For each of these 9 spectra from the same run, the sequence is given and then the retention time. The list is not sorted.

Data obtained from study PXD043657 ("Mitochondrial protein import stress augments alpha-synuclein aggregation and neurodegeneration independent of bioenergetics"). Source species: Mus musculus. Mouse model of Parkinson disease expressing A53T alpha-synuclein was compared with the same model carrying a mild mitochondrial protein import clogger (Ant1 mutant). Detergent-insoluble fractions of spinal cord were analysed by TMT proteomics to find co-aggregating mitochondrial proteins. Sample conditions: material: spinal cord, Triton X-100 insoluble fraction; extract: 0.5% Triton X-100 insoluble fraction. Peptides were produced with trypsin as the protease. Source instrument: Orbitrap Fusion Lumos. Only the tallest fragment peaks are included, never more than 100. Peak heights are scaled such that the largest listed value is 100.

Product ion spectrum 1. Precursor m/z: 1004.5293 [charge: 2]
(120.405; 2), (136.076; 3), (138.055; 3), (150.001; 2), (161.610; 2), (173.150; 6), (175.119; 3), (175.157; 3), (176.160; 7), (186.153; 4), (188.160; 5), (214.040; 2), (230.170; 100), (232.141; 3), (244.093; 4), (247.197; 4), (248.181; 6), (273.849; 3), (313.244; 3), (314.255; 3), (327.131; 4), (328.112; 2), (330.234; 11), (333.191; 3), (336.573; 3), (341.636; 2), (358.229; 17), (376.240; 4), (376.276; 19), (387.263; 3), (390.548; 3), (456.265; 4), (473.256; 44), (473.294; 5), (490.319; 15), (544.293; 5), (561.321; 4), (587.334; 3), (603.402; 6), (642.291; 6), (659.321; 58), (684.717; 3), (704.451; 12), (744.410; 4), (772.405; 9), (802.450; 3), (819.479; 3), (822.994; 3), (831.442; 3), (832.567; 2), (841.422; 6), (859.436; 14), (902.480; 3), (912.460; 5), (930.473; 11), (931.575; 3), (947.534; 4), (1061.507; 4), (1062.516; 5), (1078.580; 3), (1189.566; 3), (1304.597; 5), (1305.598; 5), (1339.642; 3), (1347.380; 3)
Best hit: [+229.1629]-QN[+0.9840]ADISAMQDTINK[+229.1629] [confident, 99%]
Ion assignments:
m/z 376.276: y1
m/z 490.319: y2
m/z 603.402: y3
m/z 704.451: y4
m/z 819.479: y5
m/z 947.534: y6
m/z 1078.580: y7
m/z 358.229: b1
m/z 473.256: b2
m/z 544.293: b3
m/z 659.321: b4
m/z 772.405: b5
m/z 859.436: b6
m/z 930.473: b7
m/z 1061.507: b8
m/z 1189.566: b9
m/z 1304.597: b10
m/z 473.294: y2-NH3
m/z 802.450: y5-NH3
m/z 642.291: b4-NH3
m/z 841.422: b6-H2O
m/z 912.460: b7-H2O
m/z 330.234: a1
m/z 744.410: a5
m/z 831.442: a6
m/z 902.480: a7
m/z 244.093: int. QD
m/z 230.170: tag ion
m/z 1062.516: b8 M+1
m/z 1305.598: b10 M+1
Eluted at 84.1 min

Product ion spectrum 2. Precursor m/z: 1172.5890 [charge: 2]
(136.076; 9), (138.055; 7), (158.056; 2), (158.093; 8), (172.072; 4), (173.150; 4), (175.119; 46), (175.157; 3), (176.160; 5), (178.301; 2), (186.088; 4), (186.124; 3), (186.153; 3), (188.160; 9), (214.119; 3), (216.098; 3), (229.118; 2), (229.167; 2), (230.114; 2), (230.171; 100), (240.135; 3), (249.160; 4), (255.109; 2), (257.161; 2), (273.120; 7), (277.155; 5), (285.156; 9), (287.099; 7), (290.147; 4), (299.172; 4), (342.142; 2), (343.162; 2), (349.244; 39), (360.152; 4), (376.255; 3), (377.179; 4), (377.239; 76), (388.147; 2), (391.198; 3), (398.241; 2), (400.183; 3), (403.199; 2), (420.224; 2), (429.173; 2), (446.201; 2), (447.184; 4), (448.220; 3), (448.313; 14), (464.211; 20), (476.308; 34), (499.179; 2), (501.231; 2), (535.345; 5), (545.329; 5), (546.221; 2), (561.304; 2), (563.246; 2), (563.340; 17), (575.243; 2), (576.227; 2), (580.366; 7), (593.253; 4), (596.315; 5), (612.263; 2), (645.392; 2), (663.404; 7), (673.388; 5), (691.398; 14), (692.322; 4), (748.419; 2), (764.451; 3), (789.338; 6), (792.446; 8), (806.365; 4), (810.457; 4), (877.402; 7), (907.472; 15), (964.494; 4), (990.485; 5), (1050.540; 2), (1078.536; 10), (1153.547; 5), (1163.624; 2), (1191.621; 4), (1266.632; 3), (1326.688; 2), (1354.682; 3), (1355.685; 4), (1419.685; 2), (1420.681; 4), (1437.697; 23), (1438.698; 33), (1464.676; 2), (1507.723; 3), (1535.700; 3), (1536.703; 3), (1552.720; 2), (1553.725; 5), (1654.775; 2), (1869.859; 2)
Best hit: [+229.1629]-FVSQTN[+0.9840]GNLYIANVESSDR [confident, 99%]
Ion assignments:
m/z 175.119: y1
m/z 290.147: y2
m/z 377.179: y3
m/z 464.211: y4
m/z 593.253: y5
m/z 692.322: y6
m/z 806.365: y7
m/z 877.402: y8
m/z 990.485: y9
m/z 1153.547: y10
m/z 1266.632: y11
m/z 1437.697: y13
m/z 1552.720: y14
m/z 377.239: b1
m/z 476.308: b2
m/z 563.340: b3
m/z 691.398: b4
m/z 792.446: b5
m/z 907.472: b6
m/z 964.494: b7
m/z 1078.536: b8
m/z 1191.621: b9
m/z 1354.682: b10
m/z 158.093: y1-NH3
m/z 273.120: y2-NH3
m/z 360.152: y3-NH3
m/z 446.201: y4-H2O
m/z 447.184: y4-NH3
m/z 575.243: y5-H2O
m/z 576.227: y5-NH3
m/z 789.338: y7-NH3
m/z 1419.685: y13-H2O
m/z 1420.681: y13-NH3
m/z 1535.700: y14-NH3
m/z 545.329: b3-H2O
m/z 673.388: b4-H2O
m/z 349.244: a1
m/z 448.313: a2
m/z 535.345: a3
m/z 663.404: a4
m/z 764.451: a5
m/z 1050.540: a8
m/z 1163.624: a9
m/z 1326.688: a10
m/z 172.072: int. GN
m/z 186.088: int. AN
m/z 186.124: int. NV-CO
m/z 214.119: int. NV
m/z 216.098: int. SQ
m/z 229.118: int. VE
m/z 230.114: int. QT
m/z 249.160: int. LY-CO
m/z 277.155: int. LY
m/z 285.156: int. GNL
m/z 287.099: int. N[+0.9840]GN
m/z 299.172: int. IAN
m/z 343.162: int. NVE
m/z 388.147: int. TN[+0.9840]GN
m/z 391.198: int. NLY
m/z 398.241: int. IANV
m/z 400.183: int. N[+0.9840]GNL
m/z 448.220: int. GNLY
m/z 136.076: imm Y
m/z 230.171: tag ion
m/z 1355.685: b10 M+1
m/z 1438.698: y13 M+1
m/z 1536.703: y14-NH3 M+1
Eluted at 95.4 min

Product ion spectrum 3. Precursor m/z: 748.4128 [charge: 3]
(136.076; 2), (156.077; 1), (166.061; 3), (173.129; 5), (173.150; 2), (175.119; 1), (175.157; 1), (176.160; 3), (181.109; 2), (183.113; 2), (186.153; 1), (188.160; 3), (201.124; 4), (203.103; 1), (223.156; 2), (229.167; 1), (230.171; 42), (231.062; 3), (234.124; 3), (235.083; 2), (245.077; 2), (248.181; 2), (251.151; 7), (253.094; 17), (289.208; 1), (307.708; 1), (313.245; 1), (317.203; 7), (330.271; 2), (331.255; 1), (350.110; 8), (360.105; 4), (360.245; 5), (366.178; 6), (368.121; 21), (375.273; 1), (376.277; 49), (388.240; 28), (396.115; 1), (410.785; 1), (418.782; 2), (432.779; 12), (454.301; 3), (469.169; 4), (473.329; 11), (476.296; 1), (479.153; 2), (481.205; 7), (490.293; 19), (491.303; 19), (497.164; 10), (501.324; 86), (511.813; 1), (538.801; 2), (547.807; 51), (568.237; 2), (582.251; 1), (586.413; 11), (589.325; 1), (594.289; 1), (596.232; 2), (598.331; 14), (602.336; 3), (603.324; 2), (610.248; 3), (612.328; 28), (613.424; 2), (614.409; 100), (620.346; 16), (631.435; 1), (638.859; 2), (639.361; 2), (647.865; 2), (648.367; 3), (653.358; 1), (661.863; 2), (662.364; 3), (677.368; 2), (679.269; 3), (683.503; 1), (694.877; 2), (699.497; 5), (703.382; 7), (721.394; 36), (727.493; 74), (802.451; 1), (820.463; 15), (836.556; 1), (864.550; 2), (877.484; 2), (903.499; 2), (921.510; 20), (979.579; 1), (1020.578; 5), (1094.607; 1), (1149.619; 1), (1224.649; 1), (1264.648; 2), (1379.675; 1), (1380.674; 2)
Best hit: [+229.1629]-SALILHDDEVTVTEDK[+229.1629] [confident, 99%]
Ion assignments:
m/z 376.277: y1
m/z 491.303: y2
m/z 620.346: y3
m/z 721.394: y4
m/z 820.463: y5
m/z 921.510: y6
m/z 1020.578: y7
m/z 1149.619: y8
m/z 1264.648: y9
m/z 1379.675: y10
m/z 317.203: b1
m/z 388.240: b2
m/z 501.324: b3
m/z 614.409: b4
m/z 727.493: b5
m/z 864.550: b6
m/z 432.779: b6^2
m/z 979.579: b7
m/z 490.293: b7^2
m/z 1094.607: b8
m/z 547.807: b8^2
m/z 612.328: b9^2
m/z 661.863: b10^2
m/z 602.336: y3-H2O
m/z 603.324: y3-NH3
m/z 703.382: y4-H2O
m/z 802.451: y5-H2O
m/z 903.499: y6-H2O
m/z 538.801: b8-H2O^2
m/z 289.208: a1
m/z 360.245: a2
m/z 473.329: a3
m/z 586.413: a4
m/z 699.497: a5
m/z 836.556: a6
m/z 173.129: int. VT-CO
m/z 183.113: int. VT-H2O
m/z 201.124: int. VT
m/z 223.156: int. LH-CO
m/z 231.062: int. DD
m/z 245.077: int. DE
m/z 251.151: int. LH
m/z 253.094: int. HD
m/z 360.105: int. DDE
m/z 366.178: int. LHD
m/z 368.121: int. HDD
m/z 481.205: int. LHDD
m/z 497.164: int. HDDE
m/z 230.171: tag ion
m/z 662.364: b10^2 M+1
m/z 1380.674: y10 M+1
Eluted at 88.8 min

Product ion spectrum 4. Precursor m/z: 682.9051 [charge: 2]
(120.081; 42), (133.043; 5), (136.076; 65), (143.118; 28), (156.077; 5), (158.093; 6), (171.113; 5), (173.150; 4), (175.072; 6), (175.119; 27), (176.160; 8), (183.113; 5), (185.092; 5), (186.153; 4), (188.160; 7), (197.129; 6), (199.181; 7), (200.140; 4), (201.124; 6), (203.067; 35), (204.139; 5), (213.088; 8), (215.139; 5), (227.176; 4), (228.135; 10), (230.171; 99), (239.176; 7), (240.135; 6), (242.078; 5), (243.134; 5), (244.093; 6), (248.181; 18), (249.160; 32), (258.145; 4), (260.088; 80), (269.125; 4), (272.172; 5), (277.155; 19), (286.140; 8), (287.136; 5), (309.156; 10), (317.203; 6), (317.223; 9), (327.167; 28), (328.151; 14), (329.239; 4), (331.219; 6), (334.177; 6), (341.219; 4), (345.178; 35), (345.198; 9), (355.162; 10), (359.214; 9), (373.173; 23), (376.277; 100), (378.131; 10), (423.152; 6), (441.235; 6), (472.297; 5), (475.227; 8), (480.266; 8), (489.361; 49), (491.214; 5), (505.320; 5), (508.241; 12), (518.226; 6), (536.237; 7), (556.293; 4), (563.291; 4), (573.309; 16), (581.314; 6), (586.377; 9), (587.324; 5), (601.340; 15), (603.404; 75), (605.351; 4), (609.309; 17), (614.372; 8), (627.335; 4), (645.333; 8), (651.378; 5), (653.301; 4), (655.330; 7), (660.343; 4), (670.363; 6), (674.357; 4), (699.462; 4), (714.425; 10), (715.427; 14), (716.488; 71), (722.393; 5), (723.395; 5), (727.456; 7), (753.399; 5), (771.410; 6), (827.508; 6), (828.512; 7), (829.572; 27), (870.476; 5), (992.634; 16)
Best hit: SDGIYIINLK[+229.1629] [confident, 99%]
Ion assignments:
m/z 376.277: y1
m/z 489.361: y2
m/z 603.404: y3
m/z 716.488: y4
m/z 829.572: y5
m/z 992.634: y6
m/z 203.067: b2
m/z 260.088: b3
m/z 373.173: b4
m/z 536.237: b5
m/z 586.377: y3-NH3
m/z 699.462: y4-NH3
m/z 242.078: b3-H2O
m/z 355.162: b4-H2O
m/z 518.226: b5-H2O
m/z 175.072: a2
m/z 345.178: a4
m/z 508.241: a5
m/z 143.118: int. GI-CO
m/z 171.113: int. GI
m/z 199.181: int. II-CO
m/z 200.140: int. IN-CO
m/z 227.176: int. II
m/z 228.135: int. IN
m/z 249.160: int. IY-CO
m/z 277.155: int. IY
m/z 286.140: int. DGI
m/z 334.177: int. GIY
m/z 341.219: int. IIN
m/z 136.076: imm Y
m/z 230.171: tag ion
Eluted at 99.2 min

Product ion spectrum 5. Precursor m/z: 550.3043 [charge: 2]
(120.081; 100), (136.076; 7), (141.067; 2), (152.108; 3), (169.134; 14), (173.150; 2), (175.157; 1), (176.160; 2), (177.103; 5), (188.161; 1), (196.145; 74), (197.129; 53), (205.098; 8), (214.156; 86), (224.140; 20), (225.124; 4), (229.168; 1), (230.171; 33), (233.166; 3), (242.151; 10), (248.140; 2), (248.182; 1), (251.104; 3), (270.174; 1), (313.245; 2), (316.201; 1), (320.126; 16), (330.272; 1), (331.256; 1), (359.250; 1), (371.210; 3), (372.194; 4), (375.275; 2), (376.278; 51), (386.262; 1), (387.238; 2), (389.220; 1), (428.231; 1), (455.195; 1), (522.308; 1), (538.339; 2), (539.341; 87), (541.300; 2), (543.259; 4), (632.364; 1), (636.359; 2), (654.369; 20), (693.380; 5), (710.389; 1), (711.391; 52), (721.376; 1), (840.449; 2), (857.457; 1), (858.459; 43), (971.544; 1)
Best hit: QIFGDYK[+229.1629] [confident, 99%]
Ion assignments:
m/z 376.278: y1
m/z 539.341: y2
m/z 654.369: y3
m/z 711.391: y4
m/z 858.459: y5
m/z 971.544: y6
m/z 242.151: b2
m/z 389.220: b3
m/z 359.250: y1-NH3
m/z 636.359: y3-H2O
m/z 693.380: y4-H2O
m/z 840.449: y5-H2O
m/z 224.140: b2-H2O
m/z 225.124: b2-NH3
m/z 371.210: b3-H2O
m/z 372.194: b3-NH3
m/z 428.231: b4-H2O
m/z 543.259: b5-H2O
m/z 214.156: a2
m/z 541.300: parent-H2O^2
m/z 177.103: int. FG-CO
m/z 205.098: int. FG
m/z 320.126: int. FGD
m/z 120.081: imm F
m/z 136.076: imm Y
m/z 230.171: tag ion
Eluted at 66.6 min

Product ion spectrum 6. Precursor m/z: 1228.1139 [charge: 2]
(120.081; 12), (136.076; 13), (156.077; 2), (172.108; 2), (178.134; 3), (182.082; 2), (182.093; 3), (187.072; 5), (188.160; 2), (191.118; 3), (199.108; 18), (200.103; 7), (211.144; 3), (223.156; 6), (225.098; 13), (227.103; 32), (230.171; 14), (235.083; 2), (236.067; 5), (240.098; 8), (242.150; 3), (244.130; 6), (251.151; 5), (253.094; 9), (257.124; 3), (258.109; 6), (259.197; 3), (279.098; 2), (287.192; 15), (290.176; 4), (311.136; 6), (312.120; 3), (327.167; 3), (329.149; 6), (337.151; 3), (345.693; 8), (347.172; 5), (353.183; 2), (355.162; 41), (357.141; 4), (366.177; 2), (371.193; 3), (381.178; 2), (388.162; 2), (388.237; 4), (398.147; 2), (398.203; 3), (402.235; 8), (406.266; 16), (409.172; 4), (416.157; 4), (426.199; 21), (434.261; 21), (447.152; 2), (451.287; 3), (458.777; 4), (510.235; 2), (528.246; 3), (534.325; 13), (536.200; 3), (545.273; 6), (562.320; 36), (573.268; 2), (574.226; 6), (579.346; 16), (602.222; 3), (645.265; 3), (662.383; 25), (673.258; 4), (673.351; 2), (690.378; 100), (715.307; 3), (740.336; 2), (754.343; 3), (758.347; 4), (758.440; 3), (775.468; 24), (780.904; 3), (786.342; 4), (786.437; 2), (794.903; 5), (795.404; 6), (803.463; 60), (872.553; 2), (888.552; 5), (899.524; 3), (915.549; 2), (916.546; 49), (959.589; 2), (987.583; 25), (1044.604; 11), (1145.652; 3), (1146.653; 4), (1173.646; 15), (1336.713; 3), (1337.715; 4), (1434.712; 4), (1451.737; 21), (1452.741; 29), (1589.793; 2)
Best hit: [+229.1629]-GFQQILAGEYDHLPEQAFY [confident, 99%]
Ion assignments:
m/z 182.082: y1
m/z 329.149: y2
m/z 528.246: y4
m/z 754.343: y6
m/z 287.192: b1
m/z 434.261: b2
m/z 562.320: b3
m/z 690.378: b4
m/z 803.463: b5
m/z 916.546: b6
m/z 987.583: b7
m/z 1044.604: b8
m/z 1173.646: b9
m/z 1336.713: b10
m/z 1451.737: b11
m/z 794.903: b12^2
m/z 510.235: y4-H2O
m/z 673.351: b4-NH3
m/z 786.437: b5-NH3
m/z 899.524: b6-NH3
m/z 1434.712: b11-NH3
m/z 259.197: a1
m/z 406.266: a2
m/z 534.325: a3
m/z 662.383: a4
m/z 775.468: a5
m/z 888.552: a6
m/z 959.589: a7
m/z 1145.652: a9
m/z 172.108: int. QA-CO
m/z 187.072: int. GE
m/z 199.108: int. PE-CO
m/z 200.103: int. QA
m/z 211.144: int. LP
m/z 223.156: int. HL-CO
m/z 225.098: int. DH-CO
m/z 227.103: int. PE
m/z 240.098: int. EQ-H2O
m/z 242.150: int. QI
m/z 251.151: int. HL
m/z 253.094: int. DH
m/z 257.124: int. QQ
m/z 258.109: int. EQ
m/z 279.098: int. YD
m/z 337.151: int. PEQ-H2O
m/z 347.172: int. QAF
m/z 355.162: int. PEQ
m/z 366.177: int. DHL
m/z 371.193: int. LAGE
m/z 416.157: int. YDH
m/z 426.199: int. PEQA
m/z 573.268: int. PEQAF
m/z 120.081: imm F
m/z 136.076: imm Y
m/z 230.171: tag ion
m/z 795.404: b12^2 M+1
m/z 1146.653: a9 M+1
m/z 1337.715: b10 M+1
m/z 1452.741: b11 M+1
Eluted at 121.5 min

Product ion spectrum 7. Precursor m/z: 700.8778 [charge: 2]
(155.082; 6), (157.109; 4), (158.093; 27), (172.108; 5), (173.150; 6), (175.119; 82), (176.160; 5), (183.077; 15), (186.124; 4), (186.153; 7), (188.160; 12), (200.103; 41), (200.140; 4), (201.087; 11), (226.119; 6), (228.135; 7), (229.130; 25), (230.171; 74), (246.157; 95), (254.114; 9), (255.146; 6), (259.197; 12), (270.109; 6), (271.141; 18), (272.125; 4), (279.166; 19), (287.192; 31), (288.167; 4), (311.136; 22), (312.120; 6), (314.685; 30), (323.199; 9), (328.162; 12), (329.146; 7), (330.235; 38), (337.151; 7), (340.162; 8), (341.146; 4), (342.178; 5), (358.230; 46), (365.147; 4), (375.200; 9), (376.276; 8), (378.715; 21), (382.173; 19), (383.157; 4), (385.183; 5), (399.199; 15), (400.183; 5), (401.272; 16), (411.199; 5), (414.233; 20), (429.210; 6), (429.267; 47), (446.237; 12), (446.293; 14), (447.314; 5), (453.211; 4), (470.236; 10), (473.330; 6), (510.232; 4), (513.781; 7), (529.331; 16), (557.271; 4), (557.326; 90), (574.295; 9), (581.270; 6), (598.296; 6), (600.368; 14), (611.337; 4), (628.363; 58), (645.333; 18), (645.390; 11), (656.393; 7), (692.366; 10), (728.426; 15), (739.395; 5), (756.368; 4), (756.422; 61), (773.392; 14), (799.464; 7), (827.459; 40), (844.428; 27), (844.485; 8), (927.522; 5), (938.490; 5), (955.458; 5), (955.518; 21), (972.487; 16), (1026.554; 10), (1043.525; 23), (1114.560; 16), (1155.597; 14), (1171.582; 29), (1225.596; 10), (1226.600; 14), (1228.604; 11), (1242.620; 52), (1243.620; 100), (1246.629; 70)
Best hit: [+229.1629]-GAAQAQAQAEAR [confident, 99%]
Ion assignments:
m/z 175.119: y1
m/z 246.157: y2
m/z 375.200: y3
m/z 446.237: y4
m/z 574.295: y5
m/z 645.333: y6
m/z 773.392: y7
m/z 844.428: y8
m/z 972.487: y9
m/z 1043.525: y10
m/z 1114.560: y11
m/z 287.192: b1
m/z 358.230: b2
m/z 429.267: b3
m/z 557.326: b4
m/z 628.363: b5
m/z 756.422: b6
m/z 827.459: b7
m/z 955.518: b8
m/z 1026.554: b9
m/z 1155.597: b10
m/z 157.109: y1-H2O
m/z 158.093: y1-NH3
m/z 229.130: y2-NH3
m/z 429.210: y4-NH3
m/z 557.271: y5-NH3
m/z 756.368: y7-NH3
m/z 955.458: y9-NH3
m/z 611.337: b5-NH3
m/z 739.395: b6-NH3
m/z 938.490: b8-NH3
m/z 259.197: a1
m/z 330.235: a2
m/z 401.272: a3
m/z 529.331: a4
m/z 600.368: a5
m/z 728.426: a6
m/z 799.464: a7
m/z 927.522: a8
m/z 692.366: parent-NH3^2
m/z 172.108: int. AQ-CO
m/z 183.077: int. AE-H2O
m/z 200.103: int. AQ
m/z 201.087: int. AE
m/z 254.114: int. AEA-H2O
m/z 271.141: int. AAQ
m/z 272.125: int. AEA
m/z 311.136: int. QAE-H2O
m/z 328.162: int. QAQ
m/z 329.146: int. QAE
m/z 342.178: int. AAQA
m/z 399.199: int. AQAQ
m/z 400.183: int. AQAE
m/z 230.171: tag ion
Eluted at 20.1 min

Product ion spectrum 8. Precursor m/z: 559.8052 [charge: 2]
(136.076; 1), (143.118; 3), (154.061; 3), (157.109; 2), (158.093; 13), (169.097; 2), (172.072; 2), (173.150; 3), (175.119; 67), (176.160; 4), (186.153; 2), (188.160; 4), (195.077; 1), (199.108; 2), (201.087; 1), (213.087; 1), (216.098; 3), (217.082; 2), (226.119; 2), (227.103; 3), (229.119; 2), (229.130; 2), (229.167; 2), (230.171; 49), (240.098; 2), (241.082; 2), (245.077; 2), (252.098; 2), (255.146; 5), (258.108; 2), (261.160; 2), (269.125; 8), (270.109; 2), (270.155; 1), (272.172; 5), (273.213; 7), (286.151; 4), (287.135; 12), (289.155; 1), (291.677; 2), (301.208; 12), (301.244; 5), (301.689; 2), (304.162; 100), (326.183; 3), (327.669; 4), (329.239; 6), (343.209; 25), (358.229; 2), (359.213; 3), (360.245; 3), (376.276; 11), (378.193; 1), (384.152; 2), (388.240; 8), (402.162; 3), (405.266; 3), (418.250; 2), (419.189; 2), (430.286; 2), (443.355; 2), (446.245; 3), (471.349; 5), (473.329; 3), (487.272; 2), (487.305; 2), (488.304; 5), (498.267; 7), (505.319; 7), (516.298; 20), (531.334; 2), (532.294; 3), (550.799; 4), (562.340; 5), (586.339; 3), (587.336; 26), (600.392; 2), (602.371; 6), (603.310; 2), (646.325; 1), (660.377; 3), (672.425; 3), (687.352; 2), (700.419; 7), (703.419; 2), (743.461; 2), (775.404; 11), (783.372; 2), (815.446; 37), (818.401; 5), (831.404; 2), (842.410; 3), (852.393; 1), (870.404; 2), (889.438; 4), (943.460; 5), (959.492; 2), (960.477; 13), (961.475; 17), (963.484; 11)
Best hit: [+229.1629]-ASQALN[+0.9840]ER [confident, 99%]
Ion assignments:
m/z 175.119: y1
m/z 304.162: y2
m/z 419.189: y3
m/z 603.310: y5
m/z 818.401: y7
m/z 301.208: b1
m/z 388.240: b2
m/z 516.298: b3
m/z 587.336: b4
m/z 700.419: b5
m/z 815.446: b6
m/z 157.109: y1-H2O
m/z 158.093: y1-NH3
m/z 286.151: y2-H2O
m/z 287.135: y2-NH3
m/z 402.162: y3-NH3
m/z 273.213: a1
m/z 360.245: a2
m/z 488.304: a3
m/z 672.425: a5
m/z 550.799: parent-H2O^2
m/z 216.098: int. SQ
m/z 217.082: int. N[+0.9840]E-CO
m/z 229.119: int. LN[+0.9840]
m/z 245.077: int. N[+0.9840]E
m/z 230.171: tag ion
Eluted at 26.7 min

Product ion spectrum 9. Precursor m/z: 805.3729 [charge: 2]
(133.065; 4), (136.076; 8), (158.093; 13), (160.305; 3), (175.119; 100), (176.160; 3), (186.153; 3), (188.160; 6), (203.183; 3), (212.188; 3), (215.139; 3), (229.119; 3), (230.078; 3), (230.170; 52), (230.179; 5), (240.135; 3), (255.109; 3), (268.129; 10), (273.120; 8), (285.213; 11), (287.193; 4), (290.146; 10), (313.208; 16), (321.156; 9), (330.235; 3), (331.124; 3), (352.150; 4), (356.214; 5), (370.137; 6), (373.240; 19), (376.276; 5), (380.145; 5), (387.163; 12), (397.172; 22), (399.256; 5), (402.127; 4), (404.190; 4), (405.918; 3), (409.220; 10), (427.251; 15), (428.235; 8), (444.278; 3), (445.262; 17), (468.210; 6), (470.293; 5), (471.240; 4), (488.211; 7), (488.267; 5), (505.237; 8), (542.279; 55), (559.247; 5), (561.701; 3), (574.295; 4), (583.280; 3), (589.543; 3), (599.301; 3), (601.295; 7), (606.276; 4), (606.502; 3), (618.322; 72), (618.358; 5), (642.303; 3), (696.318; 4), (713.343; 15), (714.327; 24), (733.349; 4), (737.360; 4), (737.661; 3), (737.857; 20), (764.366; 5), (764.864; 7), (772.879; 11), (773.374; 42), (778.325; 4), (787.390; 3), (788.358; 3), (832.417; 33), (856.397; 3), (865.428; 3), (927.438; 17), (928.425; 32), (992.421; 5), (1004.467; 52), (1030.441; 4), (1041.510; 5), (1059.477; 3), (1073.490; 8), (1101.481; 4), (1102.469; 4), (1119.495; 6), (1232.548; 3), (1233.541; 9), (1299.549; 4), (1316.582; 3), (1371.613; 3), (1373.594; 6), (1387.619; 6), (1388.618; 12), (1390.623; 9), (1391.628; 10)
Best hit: [+229.1629]-M[+15.9949]NN[+0.9840]GDVDLTNDR [confident, 99%]
Ion assignments:
m/z 175.119: y1
m/z 290.146: y2
m/z 404.190: y3
m/z 505.237: y4
m/z 618.322: y5
m/z 733.349: y6
m/z 832.417: y7
m/z 1004.467: y9
m/z 1119.495: y10
m/z 1233.541: y11
m/z 606.276: b3
m/z 778.325: b5
m/z 992.421: b7
m/z 158.093: y1-NH3
m/z 273.120: y2-NH3
m/z 387.163: y3-NH3
m/z 488.211: y4-NH3
m/z 601.295: y5-NH3
m/z 1101.481: y10-H2O
m/z 1102.469: y10-NH3
m/z 427.251: b2-CH4SO
m/z 542.279: b3-CH4SO
m/z 599.301: b4-CH4SO
m/z 714.327: b5-CH4SO
m/z 928.425: b7-CH4SO
m/z 1041.510: b8-CH4SO
m/z 773.374: parent-CH4SO^2
m/z 331.124: int. TND
m/z 402.127: int. NN[+0.9840]GD
m/z 230.170: tag ion
Eluted at 41.6 min